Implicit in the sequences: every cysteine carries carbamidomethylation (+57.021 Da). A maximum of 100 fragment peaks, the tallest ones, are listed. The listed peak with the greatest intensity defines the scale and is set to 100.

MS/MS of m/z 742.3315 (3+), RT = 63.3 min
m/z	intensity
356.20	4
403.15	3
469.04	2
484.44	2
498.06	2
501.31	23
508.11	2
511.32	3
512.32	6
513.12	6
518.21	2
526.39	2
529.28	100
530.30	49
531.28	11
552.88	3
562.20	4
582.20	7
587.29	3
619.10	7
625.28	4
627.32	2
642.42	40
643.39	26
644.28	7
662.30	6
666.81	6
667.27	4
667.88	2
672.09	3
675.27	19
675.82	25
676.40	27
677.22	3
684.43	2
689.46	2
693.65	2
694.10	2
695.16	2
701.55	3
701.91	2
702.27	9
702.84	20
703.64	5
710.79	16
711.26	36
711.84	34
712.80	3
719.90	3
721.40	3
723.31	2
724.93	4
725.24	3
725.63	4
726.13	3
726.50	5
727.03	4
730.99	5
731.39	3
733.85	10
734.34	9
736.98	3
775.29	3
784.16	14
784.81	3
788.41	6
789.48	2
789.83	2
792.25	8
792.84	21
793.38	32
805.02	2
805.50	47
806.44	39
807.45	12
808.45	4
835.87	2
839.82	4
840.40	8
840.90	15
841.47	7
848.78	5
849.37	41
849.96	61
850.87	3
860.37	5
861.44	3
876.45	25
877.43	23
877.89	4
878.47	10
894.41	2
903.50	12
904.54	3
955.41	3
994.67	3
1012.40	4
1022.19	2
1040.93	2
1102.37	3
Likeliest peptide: HNM(+15.99)YSAGDETNLAYLPNNGK (confident)
Monoisotopic mass: 2223.9855 Da | Error: -5.8 ppm | Matched intensity: 29% | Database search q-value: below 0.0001 | Protein match: Carboxylic ester hydrolase (AB1Y20_017621, A0AB34JN88) | Protein positions: 152-171 | Organism: Prymnesium parvum
Interpreted peaks: 529.28 [y5] | 562.20 [b4] | 642.42 [y6] | 675.27 [b12++] | 711.26 [b13++] | 805.50 [y7] | 849.37 [b15++] | 876.45 [y8]

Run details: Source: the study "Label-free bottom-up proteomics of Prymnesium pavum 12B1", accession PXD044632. In terms of species, the sample is from Prymnesium parvum. Sample conditions: strain: 12B1; material: lyophilized cell pellet; extract: tryptic peptides (urea/SDS lysate). The enzyme used for digestion was trypsin. Acquired on Orbitrap Fusion with CID. Fragments were measured at unit resolution, so match them within 0.5 m/z.